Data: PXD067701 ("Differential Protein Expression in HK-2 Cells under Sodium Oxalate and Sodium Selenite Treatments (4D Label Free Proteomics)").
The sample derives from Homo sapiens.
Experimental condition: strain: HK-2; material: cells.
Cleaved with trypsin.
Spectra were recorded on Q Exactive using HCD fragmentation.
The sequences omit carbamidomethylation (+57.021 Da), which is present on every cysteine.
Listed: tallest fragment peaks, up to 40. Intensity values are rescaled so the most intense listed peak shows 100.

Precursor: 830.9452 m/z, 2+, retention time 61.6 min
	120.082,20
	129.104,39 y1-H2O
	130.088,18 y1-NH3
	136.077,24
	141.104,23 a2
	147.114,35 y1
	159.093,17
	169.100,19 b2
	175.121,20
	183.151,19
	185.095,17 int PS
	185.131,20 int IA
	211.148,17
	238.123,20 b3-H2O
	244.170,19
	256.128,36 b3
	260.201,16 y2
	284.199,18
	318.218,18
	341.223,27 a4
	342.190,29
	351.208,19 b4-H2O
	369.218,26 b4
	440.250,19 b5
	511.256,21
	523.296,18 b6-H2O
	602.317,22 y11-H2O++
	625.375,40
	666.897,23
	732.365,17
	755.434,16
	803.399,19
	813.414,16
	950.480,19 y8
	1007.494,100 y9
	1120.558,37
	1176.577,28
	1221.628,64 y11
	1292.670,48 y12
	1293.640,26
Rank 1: APSIATIGSTCDLNLK - confident
PTMs: only the fixed ones
Calculated monoisotopic mass: 1659.8502 Da
Precursor mass error: +15.4 ppm
Matched intensity: 58%
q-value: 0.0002
Source protein: Filamin-C (FLNC, Q14315)
Taxon: Homo sapiens
Precursor neutral mass: 1659.876 Da
Peptide ends: one end was not made by the enzyme
Residues the ladder does not order: A1-P2, T6-I7, S9-N14